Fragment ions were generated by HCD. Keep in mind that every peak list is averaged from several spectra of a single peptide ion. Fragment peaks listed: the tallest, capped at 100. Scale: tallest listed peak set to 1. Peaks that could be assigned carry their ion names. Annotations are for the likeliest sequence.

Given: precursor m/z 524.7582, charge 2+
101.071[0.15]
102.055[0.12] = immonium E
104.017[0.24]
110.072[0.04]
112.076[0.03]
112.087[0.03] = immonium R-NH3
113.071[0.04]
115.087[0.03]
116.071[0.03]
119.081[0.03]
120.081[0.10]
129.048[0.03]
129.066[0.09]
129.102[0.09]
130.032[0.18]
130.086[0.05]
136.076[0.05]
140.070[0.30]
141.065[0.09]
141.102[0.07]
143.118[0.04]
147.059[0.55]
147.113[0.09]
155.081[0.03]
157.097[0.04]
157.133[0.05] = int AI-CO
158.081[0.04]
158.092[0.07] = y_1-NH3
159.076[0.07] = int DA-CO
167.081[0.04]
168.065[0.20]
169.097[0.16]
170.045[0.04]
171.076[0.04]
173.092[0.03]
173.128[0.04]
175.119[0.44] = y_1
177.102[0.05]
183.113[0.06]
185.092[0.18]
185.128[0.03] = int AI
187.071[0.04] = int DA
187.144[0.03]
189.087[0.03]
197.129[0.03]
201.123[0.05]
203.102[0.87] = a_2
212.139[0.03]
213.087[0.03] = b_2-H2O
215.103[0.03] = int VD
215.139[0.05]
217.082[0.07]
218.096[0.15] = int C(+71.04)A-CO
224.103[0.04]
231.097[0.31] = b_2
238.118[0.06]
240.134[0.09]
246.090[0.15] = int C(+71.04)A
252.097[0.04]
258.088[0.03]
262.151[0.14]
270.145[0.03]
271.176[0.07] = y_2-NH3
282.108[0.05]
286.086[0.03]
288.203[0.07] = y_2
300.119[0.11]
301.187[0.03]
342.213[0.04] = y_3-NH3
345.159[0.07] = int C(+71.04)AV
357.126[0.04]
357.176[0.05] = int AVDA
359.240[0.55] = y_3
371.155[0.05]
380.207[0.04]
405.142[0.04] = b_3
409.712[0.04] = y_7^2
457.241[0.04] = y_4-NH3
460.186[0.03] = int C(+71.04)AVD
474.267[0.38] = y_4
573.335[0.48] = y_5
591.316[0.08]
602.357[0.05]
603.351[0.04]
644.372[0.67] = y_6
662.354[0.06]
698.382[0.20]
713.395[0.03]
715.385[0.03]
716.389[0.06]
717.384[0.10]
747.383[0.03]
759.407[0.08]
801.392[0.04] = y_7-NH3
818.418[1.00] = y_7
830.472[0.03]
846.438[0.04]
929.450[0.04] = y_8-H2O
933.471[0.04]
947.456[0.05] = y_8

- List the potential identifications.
  1. TEC(+71.04)AVDAIR (very strong)

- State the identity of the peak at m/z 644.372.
  The ion at m/z 644.372 is y_6, corresponding to the last 6 residues (AVDAIR), charge 1+.